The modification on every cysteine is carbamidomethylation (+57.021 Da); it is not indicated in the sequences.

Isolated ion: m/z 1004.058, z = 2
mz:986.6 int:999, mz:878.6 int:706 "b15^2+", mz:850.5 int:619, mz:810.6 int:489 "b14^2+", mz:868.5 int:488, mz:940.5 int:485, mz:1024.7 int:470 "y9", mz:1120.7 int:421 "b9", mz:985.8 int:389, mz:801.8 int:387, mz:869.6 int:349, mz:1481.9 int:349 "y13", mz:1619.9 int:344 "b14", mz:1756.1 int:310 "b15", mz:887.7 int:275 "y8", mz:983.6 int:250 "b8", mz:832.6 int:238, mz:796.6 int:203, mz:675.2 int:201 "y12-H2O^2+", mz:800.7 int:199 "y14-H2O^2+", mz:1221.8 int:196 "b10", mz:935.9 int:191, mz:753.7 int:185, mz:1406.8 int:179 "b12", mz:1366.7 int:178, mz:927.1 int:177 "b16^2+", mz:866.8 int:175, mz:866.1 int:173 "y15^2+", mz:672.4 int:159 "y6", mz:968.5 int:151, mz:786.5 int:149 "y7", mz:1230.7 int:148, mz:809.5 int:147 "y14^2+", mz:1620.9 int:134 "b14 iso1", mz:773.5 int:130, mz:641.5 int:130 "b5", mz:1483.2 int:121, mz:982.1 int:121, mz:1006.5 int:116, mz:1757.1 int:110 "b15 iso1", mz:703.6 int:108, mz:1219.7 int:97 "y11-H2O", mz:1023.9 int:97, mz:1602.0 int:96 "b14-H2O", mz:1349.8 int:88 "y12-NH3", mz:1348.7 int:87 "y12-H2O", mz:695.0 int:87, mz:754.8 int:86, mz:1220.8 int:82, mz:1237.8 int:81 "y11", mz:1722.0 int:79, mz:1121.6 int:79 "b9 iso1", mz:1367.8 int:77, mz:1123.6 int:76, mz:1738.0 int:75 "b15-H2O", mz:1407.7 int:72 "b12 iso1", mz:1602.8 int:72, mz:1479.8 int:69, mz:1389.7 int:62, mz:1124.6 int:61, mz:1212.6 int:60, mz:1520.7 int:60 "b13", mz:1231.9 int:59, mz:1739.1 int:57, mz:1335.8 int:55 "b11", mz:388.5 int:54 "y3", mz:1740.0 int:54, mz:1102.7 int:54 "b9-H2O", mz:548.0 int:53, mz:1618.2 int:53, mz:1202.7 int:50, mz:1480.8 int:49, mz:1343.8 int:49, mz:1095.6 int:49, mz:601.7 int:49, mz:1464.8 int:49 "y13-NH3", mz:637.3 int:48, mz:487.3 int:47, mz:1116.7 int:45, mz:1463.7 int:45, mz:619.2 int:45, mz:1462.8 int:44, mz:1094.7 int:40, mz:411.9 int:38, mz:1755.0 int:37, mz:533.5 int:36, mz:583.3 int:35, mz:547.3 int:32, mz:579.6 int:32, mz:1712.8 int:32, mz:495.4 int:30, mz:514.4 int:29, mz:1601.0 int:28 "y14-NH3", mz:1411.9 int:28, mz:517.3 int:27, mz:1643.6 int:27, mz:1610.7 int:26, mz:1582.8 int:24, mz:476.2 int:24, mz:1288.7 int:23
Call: IYIK[+8.0142]DENVHTNANVK[+8.0142]PK[+8.0142]
Confidence: almost certain, 99%
Next best: -
Molecular formula: C70[13C]18H143N19[15N]6O27 | Theoretical neutral mass: 2006.1011 Da | Bonds covered: 14 of 16 | From protein: Pyruvate carboxylase (pycA, A0A0H3JRU9) | Organism: Staphylococcus aureus | Observed mass: 2006.101 Da

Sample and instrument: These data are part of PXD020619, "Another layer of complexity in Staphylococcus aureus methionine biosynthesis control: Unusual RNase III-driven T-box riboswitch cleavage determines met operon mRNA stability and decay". Source species: Staphylococcus aureus subsp. aureus str. Newman. Enzyme: trypsin. Fragment m/z values are accurate only to about 0.5.